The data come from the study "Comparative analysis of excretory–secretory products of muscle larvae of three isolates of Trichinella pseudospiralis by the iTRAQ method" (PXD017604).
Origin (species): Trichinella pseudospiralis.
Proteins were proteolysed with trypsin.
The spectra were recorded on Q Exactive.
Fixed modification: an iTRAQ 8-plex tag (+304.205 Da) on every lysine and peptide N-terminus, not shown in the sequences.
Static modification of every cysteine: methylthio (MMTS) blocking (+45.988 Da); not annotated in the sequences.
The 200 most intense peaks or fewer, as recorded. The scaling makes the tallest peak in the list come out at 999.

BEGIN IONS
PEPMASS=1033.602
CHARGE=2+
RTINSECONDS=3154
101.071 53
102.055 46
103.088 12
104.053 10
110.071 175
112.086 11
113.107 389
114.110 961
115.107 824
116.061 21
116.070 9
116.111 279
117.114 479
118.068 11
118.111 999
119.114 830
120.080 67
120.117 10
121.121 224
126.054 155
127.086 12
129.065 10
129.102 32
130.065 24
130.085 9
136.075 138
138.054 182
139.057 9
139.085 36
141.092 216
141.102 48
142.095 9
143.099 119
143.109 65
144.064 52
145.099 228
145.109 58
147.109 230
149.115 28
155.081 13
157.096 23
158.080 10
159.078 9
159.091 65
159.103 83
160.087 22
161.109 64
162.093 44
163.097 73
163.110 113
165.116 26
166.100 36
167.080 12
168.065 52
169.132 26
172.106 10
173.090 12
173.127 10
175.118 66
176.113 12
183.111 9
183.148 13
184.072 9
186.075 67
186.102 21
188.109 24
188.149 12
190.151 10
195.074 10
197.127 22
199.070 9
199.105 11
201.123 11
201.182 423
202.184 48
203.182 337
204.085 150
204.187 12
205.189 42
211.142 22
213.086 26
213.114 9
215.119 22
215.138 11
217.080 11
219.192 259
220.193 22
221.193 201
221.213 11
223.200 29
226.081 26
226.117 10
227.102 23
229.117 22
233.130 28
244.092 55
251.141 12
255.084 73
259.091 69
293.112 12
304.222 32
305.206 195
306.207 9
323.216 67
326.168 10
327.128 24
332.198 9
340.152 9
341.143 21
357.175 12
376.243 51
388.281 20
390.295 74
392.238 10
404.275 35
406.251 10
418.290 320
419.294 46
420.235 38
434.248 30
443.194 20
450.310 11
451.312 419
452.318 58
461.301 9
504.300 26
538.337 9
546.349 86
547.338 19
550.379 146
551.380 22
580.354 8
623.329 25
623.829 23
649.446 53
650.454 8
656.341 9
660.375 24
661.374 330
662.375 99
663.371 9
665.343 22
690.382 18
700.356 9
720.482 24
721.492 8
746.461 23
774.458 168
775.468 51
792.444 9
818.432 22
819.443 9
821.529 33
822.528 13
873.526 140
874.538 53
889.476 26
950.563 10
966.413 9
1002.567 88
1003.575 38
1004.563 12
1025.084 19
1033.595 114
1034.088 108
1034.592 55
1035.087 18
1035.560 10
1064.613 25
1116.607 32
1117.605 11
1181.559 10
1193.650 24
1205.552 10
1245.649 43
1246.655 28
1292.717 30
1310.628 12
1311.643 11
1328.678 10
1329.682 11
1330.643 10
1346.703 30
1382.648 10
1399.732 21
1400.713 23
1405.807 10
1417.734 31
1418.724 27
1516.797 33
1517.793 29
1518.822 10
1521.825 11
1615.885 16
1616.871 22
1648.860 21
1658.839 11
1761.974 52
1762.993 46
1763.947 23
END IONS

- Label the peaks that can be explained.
  118.11: reporter ion; 114.11: reporter ion; 119.11: reporter ion; 115.11: reporter ion; 117.11: reporter ion; 451.31: y1; 113.11: reporter ion; 661.37: b3; 418.29: b1; 116.11: reporter ion; 121.12: reporter ion; 774.46: b4; 550.38: y2; 873.53: b5; 1033.60: precursor^2; 1034.09: precursor^2 isotope; 662.38: b3 isotope; 1002.57: b6; 546.35: b2; 390.30: a1; 452.32: y1 isotope; 1034.59: precursor^2 2nd isotope; 649.45: y3; 101.07: Imm-Q; 775.47: b4 isotope; 102.06: Imm-E; 419.29: b1 isotope; 1245.65: b8; 1003.58: b6 isotope; 1516.80: b11; 821.53: y5; 1116.61: b7; 1417.73: b10; 1346.70: b9; 1292.72: y9; 1517.79: b11 isotope; 1246.66: b8 isotope; 1064.61: y7; 1193.65: y8; 720.48: y4; 1400.71: b10-17; 746.46: a4; 551.38: y2 isotope; 1399.73: b10-18; 1025.08: precursor-17^2; 1035.09: precursor^2 3rd isotope; 822.53: y5 isotope; 357.18: internal QDI; 1117.61: b7 isotope; 1329.68: b9-17; 950.56: y6; 1328.68: b9-18; 1405.81: y10; 120.12: reporter ion; 650.45: y3 isotope; 721.49: y4 isotope

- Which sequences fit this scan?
  IQDIVENETAVVK
Certainty: 0.99

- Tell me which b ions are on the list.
  b1, b2, b3, b4, b5, b6, b7, b8, b9, b10 and b11.